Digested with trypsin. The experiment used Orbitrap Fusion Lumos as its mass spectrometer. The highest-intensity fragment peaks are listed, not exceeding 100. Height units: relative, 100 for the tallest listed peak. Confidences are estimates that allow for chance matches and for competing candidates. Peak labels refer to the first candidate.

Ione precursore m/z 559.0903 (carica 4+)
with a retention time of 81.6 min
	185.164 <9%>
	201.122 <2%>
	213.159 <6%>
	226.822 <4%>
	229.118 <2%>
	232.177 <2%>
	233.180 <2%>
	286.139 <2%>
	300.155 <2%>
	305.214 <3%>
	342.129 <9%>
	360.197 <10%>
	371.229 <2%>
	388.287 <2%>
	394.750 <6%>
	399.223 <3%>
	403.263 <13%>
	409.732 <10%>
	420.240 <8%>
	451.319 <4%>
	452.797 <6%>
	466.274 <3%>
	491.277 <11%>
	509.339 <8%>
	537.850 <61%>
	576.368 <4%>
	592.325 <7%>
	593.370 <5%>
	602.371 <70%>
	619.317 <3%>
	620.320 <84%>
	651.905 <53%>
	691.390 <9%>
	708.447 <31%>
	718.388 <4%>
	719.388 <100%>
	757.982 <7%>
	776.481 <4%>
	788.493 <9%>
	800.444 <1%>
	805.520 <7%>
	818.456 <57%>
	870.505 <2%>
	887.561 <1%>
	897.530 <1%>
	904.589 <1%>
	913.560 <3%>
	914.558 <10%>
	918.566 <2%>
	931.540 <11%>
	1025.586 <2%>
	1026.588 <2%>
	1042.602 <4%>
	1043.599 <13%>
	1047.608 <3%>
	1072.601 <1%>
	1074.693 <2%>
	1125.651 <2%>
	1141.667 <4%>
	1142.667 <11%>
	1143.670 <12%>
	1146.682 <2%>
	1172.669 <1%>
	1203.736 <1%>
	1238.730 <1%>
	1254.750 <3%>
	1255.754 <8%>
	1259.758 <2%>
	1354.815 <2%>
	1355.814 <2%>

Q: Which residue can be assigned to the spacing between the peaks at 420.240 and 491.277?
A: Taking the difference yields 71.037, in agreement with alanine (A), residue mass 71.037.

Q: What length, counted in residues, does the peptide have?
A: It has 15 residues.

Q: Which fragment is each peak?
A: 451.32 is y1; 805.52 is y4; 403.26 is y4++; 904.59 is y5; 452.80 is y5++; 509.34 is y6++; 1074.69 is y7; 537.85 is y7++; 1203.74 is y8; 602.37 is y8++; 651.91 is y9++; 708.45 is y10++; 757.98 is y11++; 420.24 is b1; 491.28 is b2; 620.32 is b3; 719.39 is b4; 818.46 is b5; 931.54 is b6; 788.49 is y4-NH3; 394.75 is y4-NH3++; 887.56 is y5-NH3; 593.37 is y8-H2O++; 800.44 is b5-H2O; 592.33 is a3; 691.39 is a4; 185.16 is int. VL-CO; 201.12 is int. EV-CO; 213.16 is int. VL; 229.12 is int. EV; 286.14 is int. VEG; 300.16 is int. AEV; 399.22 is int. AEVV; 305.21 is cleaved tag

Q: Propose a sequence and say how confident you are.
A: (tmtpro)-DAEVVLVEGLVPTRK(tmtpro)
How sure: high
Alternatives: none in contention

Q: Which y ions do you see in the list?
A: y1, y4, y5, y6, y7, y8, y9, y10 and y11.